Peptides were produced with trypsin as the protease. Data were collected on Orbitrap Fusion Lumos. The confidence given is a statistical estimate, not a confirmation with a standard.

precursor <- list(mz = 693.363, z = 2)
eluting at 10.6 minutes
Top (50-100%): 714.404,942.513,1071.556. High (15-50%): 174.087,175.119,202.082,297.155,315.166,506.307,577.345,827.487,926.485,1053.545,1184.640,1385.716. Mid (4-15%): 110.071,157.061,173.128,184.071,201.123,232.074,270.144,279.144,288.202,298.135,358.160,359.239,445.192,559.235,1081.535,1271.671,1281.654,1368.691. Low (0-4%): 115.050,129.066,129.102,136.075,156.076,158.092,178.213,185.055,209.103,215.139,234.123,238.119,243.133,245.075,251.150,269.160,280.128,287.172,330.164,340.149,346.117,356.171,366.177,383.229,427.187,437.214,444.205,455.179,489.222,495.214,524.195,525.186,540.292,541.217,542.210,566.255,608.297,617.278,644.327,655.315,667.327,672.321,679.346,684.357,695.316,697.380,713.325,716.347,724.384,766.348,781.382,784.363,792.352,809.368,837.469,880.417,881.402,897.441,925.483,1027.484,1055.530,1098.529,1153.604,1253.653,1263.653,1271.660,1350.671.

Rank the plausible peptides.
  NSIEDIHAFAIR (high)

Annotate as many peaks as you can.
- y1, 175.119
- y2, 288.202
- y3, 359.239
- y4, 506.307
- y5, 577.345
- y6, 714.404
- y7, 827.487
- y8, 942.513
- y9, 1071.556
- y10, 1184.640
- y11, 1271.671
- b2, 202.082
- b3, 315.166
- b4, 444.205
- b5, 559.235
- b6, 672.321
- b8, 880.417
- b9, 1027.484
- y1-NH3, 158.092
- y6-NH3, 697.380
- y8-NH3, 925.483
- y9-H2O, 1053.545
- y11-H2O, 1253.653
- b2-H2O, 184.071
- b2-NH3, 185.055
- b3-H2O, 297.155
- b3-NH3, 298.135
- b5-NH3, 542.210
- b7-NH3, 792.352
- a2, 174.087
- a3, 287.172
- a6, 644.327
- prec-H2O^2, 684.357
- prec, 1385.716
- int(SI-CO), 173.128
- int(SI), 201.123
- int(HA), 209.103
- int(IE-CO), 215.139
- int(IE), 243.133
- int(ED), 245.075
- int(IH), 251.150
- int(SIE), 330.164
- int(IED-H2O), 340.149
- int(HAF), 356.171
- int(IED), 358.160
- int(DIH), 366.177
- int(DIHA), 437.214
- int(SIED), 445.192
- imm H, 110.071